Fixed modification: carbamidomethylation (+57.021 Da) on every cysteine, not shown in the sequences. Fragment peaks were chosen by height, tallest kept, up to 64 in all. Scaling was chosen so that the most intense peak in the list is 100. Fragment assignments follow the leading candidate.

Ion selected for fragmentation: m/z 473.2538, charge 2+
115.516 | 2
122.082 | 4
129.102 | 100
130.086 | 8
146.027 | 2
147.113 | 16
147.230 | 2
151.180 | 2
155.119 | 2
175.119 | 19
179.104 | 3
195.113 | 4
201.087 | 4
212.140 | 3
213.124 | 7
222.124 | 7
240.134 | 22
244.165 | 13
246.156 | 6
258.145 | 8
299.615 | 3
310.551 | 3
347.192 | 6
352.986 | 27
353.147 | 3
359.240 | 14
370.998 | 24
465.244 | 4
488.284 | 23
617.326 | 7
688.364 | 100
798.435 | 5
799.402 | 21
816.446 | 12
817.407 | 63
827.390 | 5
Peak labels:
y1: 175.119
y2: 246.156
y3: 359.240
y4: 488.284
y5: 617.326
y6: 688.364
y7: 817.407
b2: 258.145
y7-H2O: 799.402
b2-H2O: 240.134
EA internal: 201.087
Rank 1: KEAEELAR (99%)
Modifications: none; Formula: C39H68N12O15; Intensity explained: 52%; Bonds covered: 7 of 7; From protein: STAM-binding protein (STAMBP, O95630); Taxon: Homo sapiens; Precursor neutral mass: 944.493 Da

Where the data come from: Origin (species): Homo sapiens. The digest was prepared with trypsin. Fragmentation was carried out by HCD.